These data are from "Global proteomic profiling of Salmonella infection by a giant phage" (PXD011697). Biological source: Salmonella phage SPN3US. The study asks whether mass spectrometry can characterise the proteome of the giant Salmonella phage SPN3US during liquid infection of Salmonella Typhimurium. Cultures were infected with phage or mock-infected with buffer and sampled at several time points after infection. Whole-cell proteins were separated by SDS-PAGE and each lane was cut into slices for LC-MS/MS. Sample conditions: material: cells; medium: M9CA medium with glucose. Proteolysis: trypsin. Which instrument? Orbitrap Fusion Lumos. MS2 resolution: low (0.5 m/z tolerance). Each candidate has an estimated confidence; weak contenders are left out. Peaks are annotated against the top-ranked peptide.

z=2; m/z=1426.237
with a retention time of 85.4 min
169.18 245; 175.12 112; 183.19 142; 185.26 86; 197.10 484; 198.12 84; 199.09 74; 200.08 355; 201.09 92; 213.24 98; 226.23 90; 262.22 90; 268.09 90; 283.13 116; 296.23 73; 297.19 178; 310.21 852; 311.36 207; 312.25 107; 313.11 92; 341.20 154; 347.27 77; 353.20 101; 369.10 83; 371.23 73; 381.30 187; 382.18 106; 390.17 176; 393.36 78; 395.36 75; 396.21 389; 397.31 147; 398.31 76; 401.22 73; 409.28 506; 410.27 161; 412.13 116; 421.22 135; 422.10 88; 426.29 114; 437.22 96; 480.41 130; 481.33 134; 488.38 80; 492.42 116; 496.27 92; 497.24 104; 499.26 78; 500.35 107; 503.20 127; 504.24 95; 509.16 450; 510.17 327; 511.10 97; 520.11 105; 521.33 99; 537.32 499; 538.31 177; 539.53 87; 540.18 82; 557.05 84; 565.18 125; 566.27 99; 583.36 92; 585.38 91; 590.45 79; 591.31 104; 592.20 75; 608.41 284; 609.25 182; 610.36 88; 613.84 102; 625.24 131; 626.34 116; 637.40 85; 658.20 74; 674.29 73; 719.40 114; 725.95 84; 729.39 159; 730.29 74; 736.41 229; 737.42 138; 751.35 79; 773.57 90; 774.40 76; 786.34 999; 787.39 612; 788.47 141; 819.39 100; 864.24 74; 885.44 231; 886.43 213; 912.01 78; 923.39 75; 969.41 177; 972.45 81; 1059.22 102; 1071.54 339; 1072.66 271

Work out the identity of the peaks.
| m/z | ion |
|---|---|
| 262.22 | y2 |
| 390.17 | y3 |
| 503.20 | y4 |
| 729.39 | y6 |
| 786.34 | y7 |
| 885.44 | y8 |
| 1071.54 | y9 |
| 200.08 | b2 |
| 297.19 | b3 |
| 396.21 | b4 |
| 509.16 | b5 |
| 608.41 | b6 |
| 736.41 | b7 |
| 590.45 | b6-H2O |
| 591.31 | b6-NH3 |
| 719.40 | b7-NH3 |
| 481.33 | a5 |
| 397.31 | b4 isotope |
| 730.29 | y6 isotope |
| 737.42 | b7 isotope |
| 787.39 | y7 isotope |
| 1072.66 | y9 isotope |

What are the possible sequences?
AQPVLVQPGQTGAMTSTLWVGPEIQDK (99%)

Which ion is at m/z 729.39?
At m/z 729.39 the ion is y6, which denotes the last 6 residues (PEIQDK), charge 1+.

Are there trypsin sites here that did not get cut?
There are none.

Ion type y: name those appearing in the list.
y2, y3, y4, y6, y7, y8 and y9.